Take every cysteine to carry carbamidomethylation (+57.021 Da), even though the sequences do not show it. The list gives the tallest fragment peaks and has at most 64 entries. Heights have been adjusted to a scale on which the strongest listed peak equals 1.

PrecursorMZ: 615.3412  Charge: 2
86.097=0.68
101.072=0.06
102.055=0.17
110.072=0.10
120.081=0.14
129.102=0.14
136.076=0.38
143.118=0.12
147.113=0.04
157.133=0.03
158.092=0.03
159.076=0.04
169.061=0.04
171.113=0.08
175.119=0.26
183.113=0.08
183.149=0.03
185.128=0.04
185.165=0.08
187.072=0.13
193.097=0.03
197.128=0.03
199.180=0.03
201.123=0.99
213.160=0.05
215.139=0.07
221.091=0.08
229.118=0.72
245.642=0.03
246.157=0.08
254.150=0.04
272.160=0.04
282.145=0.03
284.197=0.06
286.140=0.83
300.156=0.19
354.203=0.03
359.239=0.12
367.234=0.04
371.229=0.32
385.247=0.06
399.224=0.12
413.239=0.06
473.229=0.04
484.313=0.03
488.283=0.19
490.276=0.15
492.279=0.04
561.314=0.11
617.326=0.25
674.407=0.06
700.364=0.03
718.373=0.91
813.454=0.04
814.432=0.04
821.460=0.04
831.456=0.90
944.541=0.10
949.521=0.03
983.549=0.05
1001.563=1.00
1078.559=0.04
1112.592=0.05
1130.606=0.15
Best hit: VEGLLTEELAR (firm, 99%)
PTMs: none
Formula: C53H92N14O19
Error: +1.2 ppm
Explained intensity: 82%
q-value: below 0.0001
Protein: Peptidase, M16 (Pitrilysin) family (MXAN_0791, Q1DE69)
Residues: 374-384
Organism: Myxococcus xanthus
Precursor neutral mass: 1228.668 Da
Peak annotations:
| m/z | ion |
|---|---|
| 86.097 | imm L/I |
| 102.055 | imm E |
| 143.118 | GL-CO internal |
| 157.133 | LA-CO internal |
| 158.092 | y1-NH3 |
| 159.076 | EG-CO internal |
| 169.061 | EG-H2O internal |
| 171.113 | GL internal |
| 175.119 | y1 |
| 185.128 | LA internal |
| 187.072 | EG internal |
| 197.128 | LT-H2O internal |
| 201.123 | a2 |
| 215.139 | LT internal |
| 229.118 | b2 |
| 246.157 | y2 |
| 282.145 | EGL-H2O internal |
| 284.197 | GLL internal |
| 286.140 | b3 |
| 300.156 | EGL internal |
| 359.239 | y3 |
| 371.229 | a4 |
| 385.247 | GLLT internal |
| 399.224 | b4 |
| 413.239 | EGLL internal |
| 488.283 | y4 |
| 492.279 | y9-H2O++ |
| 617.326 | y5 |
| 700.364 | y6-H2O |
| 718.373 | y6 |
| 814.432 | y7-NH3 |
| 831.456 | y7 |
| 944.541 | y8 |
| 983.549 | y9-H2O |
| 1001.563 | y9 |
| 1112.592 | y10-H2O |
| 1130.606 | y10 |

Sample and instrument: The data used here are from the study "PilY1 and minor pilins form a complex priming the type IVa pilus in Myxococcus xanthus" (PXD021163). The biological material was derived from Myxococcus xanthus DK 1622. Sample conditions: strain: DK1622 derivative. The enzyme used for digestion was trypsin. The peptides were measured on Q Exactive.